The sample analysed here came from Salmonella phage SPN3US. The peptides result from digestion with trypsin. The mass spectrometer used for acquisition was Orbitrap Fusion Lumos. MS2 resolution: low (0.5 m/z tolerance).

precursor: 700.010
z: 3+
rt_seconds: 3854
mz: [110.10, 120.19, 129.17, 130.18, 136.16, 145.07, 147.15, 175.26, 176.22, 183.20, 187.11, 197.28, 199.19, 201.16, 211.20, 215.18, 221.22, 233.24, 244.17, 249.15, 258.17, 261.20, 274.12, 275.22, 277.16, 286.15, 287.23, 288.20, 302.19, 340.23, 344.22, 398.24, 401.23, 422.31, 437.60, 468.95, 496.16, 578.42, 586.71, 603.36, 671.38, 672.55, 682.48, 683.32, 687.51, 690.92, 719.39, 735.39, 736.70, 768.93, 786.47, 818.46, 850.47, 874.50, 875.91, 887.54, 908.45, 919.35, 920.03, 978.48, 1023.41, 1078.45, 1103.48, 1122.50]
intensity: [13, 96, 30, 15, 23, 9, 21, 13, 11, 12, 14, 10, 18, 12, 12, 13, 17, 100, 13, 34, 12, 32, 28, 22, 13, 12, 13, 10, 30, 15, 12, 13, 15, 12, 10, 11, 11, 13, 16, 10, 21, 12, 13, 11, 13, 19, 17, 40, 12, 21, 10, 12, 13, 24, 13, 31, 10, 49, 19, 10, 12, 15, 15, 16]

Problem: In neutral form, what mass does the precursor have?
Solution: First m/z − 1.00728, then × 3: 2097.008 Da.

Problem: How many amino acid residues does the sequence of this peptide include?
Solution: 18 amino acid residues.

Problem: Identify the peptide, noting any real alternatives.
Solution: FLSDVVC(cam)ADLKDPTM(ox)DKK [high]

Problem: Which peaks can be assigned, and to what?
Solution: 120.19 [F immonium], 129.17 [y1-H2O], 147.15 [y1], 233.24 [a2], 258.17 [y2-NH3], 261.20 [b2], 682.48 [b12²⁺], 719.39 [y12²⁺], 735.39 [y6], 768.93 [y13²⁺], 818.46 [y14²⁺], 850.47 [y7], 874.50 [b8-H2O], 875.91 [y15²⁺], 919.35 [y16²⁺], 978.48 [y8]

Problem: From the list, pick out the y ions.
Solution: y1, y6, y7, y8, y12, y13, y14, y15 and y16.

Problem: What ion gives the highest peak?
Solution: The peak at m/z 233.24 is assigned to a2, which represents the first 2 residues (FL), charge 1+, minus CO.

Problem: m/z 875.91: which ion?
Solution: m/z 875.91 is identified as y15²⁺, representing the last 15 residues (DVVCADLKDPTMDKK), charge 2+.

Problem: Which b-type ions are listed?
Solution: b2 and b12.